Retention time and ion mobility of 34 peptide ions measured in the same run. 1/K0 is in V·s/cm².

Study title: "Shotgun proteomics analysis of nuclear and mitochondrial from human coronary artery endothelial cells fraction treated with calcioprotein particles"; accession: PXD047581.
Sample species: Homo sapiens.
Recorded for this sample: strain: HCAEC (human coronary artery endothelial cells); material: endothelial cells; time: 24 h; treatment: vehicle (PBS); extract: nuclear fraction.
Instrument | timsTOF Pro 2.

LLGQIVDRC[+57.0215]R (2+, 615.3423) RT 17.0 min; 1/K0 = 0.952
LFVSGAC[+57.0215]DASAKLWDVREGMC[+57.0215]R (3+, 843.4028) RT 35.6 min; 1/K0 = 1.087
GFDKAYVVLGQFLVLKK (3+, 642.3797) RT 46.6 min; 1/K0 = 0.926
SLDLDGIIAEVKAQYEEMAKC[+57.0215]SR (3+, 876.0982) RT 51.4 min; 1/K0 = 1.097
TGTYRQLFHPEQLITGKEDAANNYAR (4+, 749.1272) RT 29.5 min; 1/K0 = 0.976
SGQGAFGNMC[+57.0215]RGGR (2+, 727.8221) RT 9.8 min; 1/K0 = 1.015
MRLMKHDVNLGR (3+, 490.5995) RT 12.8 min; 1/K0 = 0.784
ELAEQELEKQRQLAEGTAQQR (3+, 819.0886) RT 20.6 min; 1/K0 = 0.987
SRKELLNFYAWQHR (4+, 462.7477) RT 23.7 min; 1/K0 = 0.779
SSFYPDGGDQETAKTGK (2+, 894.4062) RT 12.3 min; 1/K0 = 1.073
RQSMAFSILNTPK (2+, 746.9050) RT 28.0 min; 1/K0 = 1.059
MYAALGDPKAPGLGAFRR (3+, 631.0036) RT 28.4 min; 1/K0 = 0.976
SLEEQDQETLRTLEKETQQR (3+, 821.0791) RT 28.8 min; 1/K0 = 1.035
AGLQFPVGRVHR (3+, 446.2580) RT 18.7 min; 1/K0 = 0.725
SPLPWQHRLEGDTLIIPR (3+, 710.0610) RT 36.7 min; 1/K0 = 0.942
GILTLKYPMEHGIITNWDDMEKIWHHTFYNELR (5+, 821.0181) RT 45.1 min; 1/K0 = 1.040
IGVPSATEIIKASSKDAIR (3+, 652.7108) RT 32.2 min; 1/K0 = 0.947
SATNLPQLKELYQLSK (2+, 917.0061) RT 36.5 min; 1/K0 = 1.123
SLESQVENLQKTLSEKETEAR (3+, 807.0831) RT 35.4 min; 1/K0 = 1.023
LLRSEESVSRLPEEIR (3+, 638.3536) RT 22.5 min; 1/K0 = 0.944
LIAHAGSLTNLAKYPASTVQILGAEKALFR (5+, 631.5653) RT 45.2 min; 1/K0 = 0.898
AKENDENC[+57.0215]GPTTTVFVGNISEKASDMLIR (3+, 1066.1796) RT 41.0 min; 1/K0 = 1.099
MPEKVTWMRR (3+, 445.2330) RT 13.4 min; 1/K0 = 0.739
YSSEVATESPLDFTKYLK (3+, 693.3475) RT 43.8 min; 1/K0 = 0.928
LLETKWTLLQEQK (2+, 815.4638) RT 32.0 min; 1/K0 = 1.107
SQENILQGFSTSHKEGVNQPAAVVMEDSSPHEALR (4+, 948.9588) RT 33.7 min; 1/K0 = 1.134
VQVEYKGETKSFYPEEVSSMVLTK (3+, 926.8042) RT 34.9 min; 1/K0 = 1.032
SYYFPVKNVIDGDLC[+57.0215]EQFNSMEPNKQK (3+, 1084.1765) RT 43.2 min; 1/K0 = 1.084
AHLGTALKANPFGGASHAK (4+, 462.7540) RT 14.6 min; 1/K0 = 0.819
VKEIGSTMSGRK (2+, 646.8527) RT 7.7 min; 1/K0 = 0.976
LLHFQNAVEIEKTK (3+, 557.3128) RT 21.9 min; 1/K0 = 0.854
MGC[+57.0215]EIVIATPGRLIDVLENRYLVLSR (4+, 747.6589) RT 51.3 min; 1/K0 = 0.993
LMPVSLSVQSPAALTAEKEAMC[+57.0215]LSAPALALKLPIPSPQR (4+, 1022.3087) RT 51.8 min; 1/K0 = 1.232
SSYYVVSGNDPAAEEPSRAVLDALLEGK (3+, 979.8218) RT 47.2 min; 1/K0 = 1.034